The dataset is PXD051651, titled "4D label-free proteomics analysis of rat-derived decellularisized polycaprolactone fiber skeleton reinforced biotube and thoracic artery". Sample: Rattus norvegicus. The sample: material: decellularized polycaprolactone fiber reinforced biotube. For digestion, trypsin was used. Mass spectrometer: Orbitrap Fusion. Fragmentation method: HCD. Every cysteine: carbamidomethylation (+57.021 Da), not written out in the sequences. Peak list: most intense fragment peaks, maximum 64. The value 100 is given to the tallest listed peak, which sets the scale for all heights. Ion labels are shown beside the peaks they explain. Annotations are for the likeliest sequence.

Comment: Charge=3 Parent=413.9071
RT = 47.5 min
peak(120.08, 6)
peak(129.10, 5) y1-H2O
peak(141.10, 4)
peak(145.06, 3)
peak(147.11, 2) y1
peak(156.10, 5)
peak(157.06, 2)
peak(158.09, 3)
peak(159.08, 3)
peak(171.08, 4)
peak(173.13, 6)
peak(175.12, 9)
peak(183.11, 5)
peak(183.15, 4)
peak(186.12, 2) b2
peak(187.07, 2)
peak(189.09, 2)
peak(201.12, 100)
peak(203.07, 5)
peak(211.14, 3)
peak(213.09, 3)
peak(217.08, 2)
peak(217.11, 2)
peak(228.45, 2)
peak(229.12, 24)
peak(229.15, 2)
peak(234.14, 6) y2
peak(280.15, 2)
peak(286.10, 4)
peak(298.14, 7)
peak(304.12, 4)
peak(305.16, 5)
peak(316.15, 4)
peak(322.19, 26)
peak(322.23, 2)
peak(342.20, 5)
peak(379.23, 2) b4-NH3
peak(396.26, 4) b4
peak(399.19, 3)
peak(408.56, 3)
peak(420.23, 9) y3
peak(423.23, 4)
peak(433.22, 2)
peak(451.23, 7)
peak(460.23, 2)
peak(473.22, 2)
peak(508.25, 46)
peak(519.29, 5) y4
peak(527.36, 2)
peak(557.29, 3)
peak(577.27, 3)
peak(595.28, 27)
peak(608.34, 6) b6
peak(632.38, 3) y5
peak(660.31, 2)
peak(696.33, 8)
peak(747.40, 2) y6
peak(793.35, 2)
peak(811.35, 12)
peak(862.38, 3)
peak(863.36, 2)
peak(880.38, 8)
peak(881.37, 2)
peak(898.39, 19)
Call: GKPIPDIVWSK [90%]
Molecular formula: C59H94N14O15
Calculated mass: 1238.7023 Da
Precursor error: -2.3 ppm
Backbone bonds with an ion: 8 of 10
From protein: Titin (Ttn, A0A8I5ZUN3)
Organism: Rattus norvegicus
Measured neutral mass: 1238.699 Da
Order not fixed by the main ion series: G1-K2, P3-I4
Further peaks fit a co-eluting peptide: DIISDTSGEFR/3 at m/z 413.87, with 175.12 is y1 | 229.12 is b2 | 322.19 is y2 | 342.20 is b3 | 451.23 is y3 | 508.25 is y4 | 595.28 is y5 | 696.33 is y6 | 811.35 is y7 | 898.39 is y8